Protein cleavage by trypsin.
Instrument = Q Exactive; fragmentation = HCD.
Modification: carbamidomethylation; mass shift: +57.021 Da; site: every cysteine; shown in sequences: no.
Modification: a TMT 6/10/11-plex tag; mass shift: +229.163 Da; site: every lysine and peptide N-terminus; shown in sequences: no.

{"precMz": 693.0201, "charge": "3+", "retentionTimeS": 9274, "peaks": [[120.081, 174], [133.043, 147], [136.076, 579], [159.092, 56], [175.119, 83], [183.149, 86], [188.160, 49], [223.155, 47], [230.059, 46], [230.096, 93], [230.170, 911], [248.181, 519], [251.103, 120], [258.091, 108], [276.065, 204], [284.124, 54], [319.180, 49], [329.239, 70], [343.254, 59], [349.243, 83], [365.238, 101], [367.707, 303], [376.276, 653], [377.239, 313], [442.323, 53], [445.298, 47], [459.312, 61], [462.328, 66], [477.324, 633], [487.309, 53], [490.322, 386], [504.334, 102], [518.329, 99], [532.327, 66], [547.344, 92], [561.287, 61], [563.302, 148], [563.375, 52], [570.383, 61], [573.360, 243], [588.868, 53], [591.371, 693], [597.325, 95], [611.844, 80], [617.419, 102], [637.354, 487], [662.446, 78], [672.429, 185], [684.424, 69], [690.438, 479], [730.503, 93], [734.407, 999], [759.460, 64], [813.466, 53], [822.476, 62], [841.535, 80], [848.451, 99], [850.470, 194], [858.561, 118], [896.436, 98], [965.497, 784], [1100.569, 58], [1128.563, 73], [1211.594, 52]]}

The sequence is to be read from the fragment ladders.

The precursor appears at m/z 693.0201 with charge 3+; its neutral mass is 2076.038 Da.

Reading the y ions from the C-terminus, with water plus a proton (19.018) as the start:
y1 376.276: +357.258 = K(+229.16)
y2 477.324: +101.048 = T
y3 637.354: +160.030 = C(+57.02)
y4 734.407: +97.053 = P
y5 848.451: +114.044 = N
Delta (MH+ - last y): 1228.59 = a gap (residues unknown)

Beginning at a proton (1.007), read the b ions from the N-terminus:
b1 377.239: +376.232 = F with the terminal +229.16
b2 490.322: +113.083 = L/I
b3 591.371: +101.049 = T
b4 690.438: +99.067 = V
b5 850.470: +160.032 = C(+57.02)
b6 965.497: +115.027 = D
b7 1128.563: +163.066 = Y

The complement of y 848.451 lies 101.04 from b 1128.563: T

The sequence assigned to this spectrum is FITVCDYTNPCTK, and its computed mass is 2076.043 Da. Note that the steps do not separate L from I.

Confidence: confident
Peak assignments:
y1	376.276
y2	477.324
y3	637.354
y3^2	319.180
y4	734.407
y4^2	367.707
y5	848.451
b1	377.239
b2	490.322
b3	591.371
b4	690.438
b5	850.470
b6	965.497
b7	1128.563
y2-H2O	459.312
b3-H2O	573.360
b4-H2O	672.429
b8-H2O	1211.594
a1	349.243
a2	462.328
a3	563.375
a4	662.446
a5	822.476
a7	1100.569
internal PC-CO	230.096
internal PC	258.091
internal CD	276.065
immonium F	120.081
immonium C(cam)	133.043
immonium Y	136.076
cleaved tag	230.170